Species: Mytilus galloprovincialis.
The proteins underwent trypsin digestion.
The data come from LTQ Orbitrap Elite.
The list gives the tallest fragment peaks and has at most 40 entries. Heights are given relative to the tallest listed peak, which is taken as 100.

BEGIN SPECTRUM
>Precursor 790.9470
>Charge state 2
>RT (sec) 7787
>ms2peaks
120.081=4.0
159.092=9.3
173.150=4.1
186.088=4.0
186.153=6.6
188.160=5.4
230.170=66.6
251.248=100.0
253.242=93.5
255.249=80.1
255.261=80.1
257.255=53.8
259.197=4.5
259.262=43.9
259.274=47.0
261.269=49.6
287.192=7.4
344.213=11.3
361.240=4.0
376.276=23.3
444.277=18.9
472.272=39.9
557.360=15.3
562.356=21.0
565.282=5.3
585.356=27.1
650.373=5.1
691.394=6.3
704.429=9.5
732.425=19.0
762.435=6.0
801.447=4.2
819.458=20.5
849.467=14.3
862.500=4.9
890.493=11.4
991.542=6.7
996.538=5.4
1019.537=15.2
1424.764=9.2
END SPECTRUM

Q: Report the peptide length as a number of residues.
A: Residue count: 10.

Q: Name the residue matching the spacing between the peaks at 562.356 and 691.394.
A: Gap 129.038: glutamate (E), residue mass 129.043.

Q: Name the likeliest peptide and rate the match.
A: (+229.16)-GGQLFSAEWK(+229.16)
Chance of being right: 0.99

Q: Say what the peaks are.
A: 120.081 = Imm-F | 159.092 = Imm-W | 230.170 = whole tag | 259.197 = a1 | 287.192 = b1 | 344.213 = b2 | 376.276 = y1 | 444.277 = a3 | 472.272 = b3 | 557.360 = a4 | 562.356 = y2 | 585.356 = b4 | 691.394 = y3 | 704.429 = a5 | 732.425 = b5 | 762.435 = y4 | 801.447 = b6-18 | 819.458 = b6 | 849.467 = y5 | 862.500 = a7 | 890.493 = b7 | 991.542 = a8 | 996.538 = y6 | 1019.537 = b8

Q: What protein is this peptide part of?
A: Vitellogenin domain-containing protein (MGAL_10B060088, A0A8B6F476), residues 797 to 806 (other genes whose proteins hold it: 2).

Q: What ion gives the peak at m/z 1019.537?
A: The peak at m/z 1019.537 is assigned to b8, which represents the first 8 residues (GGQLFSAE), charge 1+.

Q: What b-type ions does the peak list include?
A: b1, b2, b3, b4, b5, b6, b7 and b8.

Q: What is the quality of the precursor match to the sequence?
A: The computed m/z is 790.9455; the error is therefore +1.9 ppm.